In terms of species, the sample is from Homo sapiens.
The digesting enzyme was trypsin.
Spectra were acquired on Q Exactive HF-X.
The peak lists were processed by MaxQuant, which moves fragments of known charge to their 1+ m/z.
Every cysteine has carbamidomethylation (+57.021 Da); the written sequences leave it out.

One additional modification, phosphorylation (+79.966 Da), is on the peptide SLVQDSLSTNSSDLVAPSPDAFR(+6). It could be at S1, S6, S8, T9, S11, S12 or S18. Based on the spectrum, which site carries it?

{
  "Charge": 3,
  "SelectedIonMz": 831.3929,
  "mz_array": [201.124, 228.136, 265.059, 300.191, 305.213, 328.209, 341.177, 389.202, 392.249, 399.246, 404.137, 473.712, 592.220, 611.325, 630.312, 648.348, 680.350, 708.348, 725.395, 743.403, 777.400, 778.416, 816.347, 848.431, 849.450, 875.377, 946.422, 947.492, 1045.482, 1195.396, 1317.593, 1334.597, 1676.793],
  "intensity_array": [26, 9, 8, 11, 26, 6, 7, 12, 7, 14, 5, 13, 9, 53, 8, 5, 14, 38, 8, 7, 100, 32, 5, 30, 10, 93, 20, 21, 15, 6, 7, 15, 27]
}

The site is S18, and the peptide is written SLVQDSLSTNSSDLVAPS(ph)PDAFR(+6). Checked against y8 at 946.422, y9 at 1045.482 and b13 at 1334.597: S18 fits, no fit for S12. S18 fits y8 at 946.422, y9 at 1045.482 and b13 at 1334.597; the alternative, S11, fails to. S18 fits y8 at 946.422, y9 at 1045.482 and b13 at 1334.597; the alternative, T9, fails to.

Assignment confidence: very strong, 99%
Peaks accounted for:
777.40 → y7-H3PO4
875.38 → y7
611.33 → y5
848.43 → y8-H3PO4
201.12 → b2
947.49 → y9-H3PO4
946.42 → y8
1334.60 → b13
1045.48 → y9
680.35 → y6-H3PO4
399.25 → y3
473.71 → y8++
389.20 → y7-H3PO4++
300.19 → b3
228.14 → int VQ
725.40 → b7-H2O
265.06 → int PS(ph)
630.31 → b6
743.40 → b7
1317.59 → b13-NH3
328.21 → y2